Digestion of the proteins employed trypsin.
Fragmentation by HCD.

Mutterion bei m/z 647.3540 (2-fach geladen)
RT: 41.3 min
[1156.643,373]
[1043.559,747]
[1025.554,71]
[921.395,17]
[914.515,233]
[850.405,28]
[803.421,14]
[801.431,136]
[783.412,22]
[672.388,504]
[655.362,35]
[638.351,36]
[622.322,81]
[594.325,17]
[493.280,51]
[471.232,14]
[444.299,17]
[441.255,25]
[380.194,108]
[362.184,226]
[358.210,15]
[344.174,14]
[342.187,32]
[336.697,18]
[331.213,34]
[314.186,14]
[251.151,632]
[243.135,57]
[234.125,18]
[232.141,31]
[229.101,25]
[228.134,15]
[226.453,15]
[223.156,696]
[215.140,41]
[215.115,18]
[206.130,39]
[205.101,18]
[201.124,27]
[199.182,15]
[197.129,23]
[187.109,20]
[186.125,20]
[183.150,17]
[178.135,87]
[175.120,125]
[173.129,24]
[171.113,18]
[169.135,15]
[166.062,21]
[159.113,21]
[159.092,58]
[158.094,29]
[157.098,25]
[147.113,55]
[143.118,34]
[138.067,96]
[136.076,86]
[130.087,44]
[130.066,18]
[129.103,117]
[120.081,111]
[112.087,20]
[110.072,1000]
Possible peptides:
#1 HLELEPMIVGR (99%)
PTMs: none; Mass error: +1.8 ppm; Intensity explained: 85%; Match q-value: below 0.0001; Observed mass: 1292.693 Da; Residues the ladder does not order: P6-M7
Explained peaks: 175.120 [y1 +R], 232.141 [y2 +G], 331.213 [y3 +V], 444.299 [y4 +I], 672.388 [y6 +PM], 336.697 [y6++], 801.431 [y7 +E], 914.515 [y8 +L], 1043.559 [y9 +E], 1156.643 [y10 +L], 251.151 [b2 +HL], 380.194 [b3 +E], 493.280 [b4 +L], 622.322 [b5 +E], 158.094 [y1-NH3], 215.115 [y2-NH3], 314.186 [y3-NH3], 655.362 [y6-NH3], 1025.554 [y9-H2O], 362.184 [b3-H2O], 223.156 [a2], 594.325 [a5], 638.351 [precursor-H2O++], 129.103 [internal VG-CO], 157.098 [internal VG], 215.140 [internal LE-CO], 229.101 [internal PM], 243.135 [internal LE], 342.187 [internal PMI], 441.255 [internal PMIV], 471.232 [internal LEPM], 110.072 [imm. H], 112.087 [imm. R-NH3]